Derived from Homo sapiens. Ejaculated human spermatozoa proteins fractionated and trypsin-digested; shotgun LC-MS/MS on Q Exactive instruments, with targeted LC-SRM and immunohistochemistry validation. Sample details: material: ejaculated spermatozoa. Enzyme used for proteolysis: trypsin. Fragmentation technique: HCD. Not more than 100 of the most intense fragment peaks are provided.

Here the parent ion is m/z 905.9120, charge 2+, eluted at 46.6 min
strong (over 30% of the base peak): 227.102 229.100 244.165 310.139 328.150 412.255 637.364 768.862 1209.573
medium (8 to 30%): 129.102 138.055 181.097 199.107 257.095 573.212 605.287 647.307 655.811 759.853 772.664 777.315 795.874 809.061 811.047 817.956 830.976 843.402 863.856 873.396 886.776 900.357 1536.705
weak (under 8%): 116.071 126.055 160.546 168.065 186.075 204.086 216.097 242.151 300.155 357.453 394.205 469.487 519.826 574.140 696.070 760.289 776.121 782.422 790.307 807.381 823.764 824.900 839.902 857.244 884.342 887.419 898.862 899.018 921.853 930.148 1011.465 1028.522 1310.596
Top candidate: [Acetyl]-TMPETPTGDSDPQPAPK (high)
Calculated monoisotopic mass: 1809.8091 Da; Error: +0.2 ppm; Explained intensity: 54%; Bond coverage: 7 of 16; Source protein: Sperm protein associated with the nucleus on the X chromosome B1 (SPANXB1, Q9NS25); Taxon: Homo sapiens
Fragment matches: 116.071 a1; 129.102 y1-18; 244.165 y2; 257.095 b2-18; 300.155 TPT internal; 310.139 PET-18 internal; 328.150 PET internal; 394.205 PQPA internal; 412.255 y4; 573.212 PTGDSD internal; 605.287 y12^2+; 637.364 y6; 647.307 y13-17^2+; 655.811 y13^2+; 759.853 y15-18^2+; 768.862 y15^2+; 1011.465 y10; 1209.573 y12; 1310.596 y13; 1536.705 y15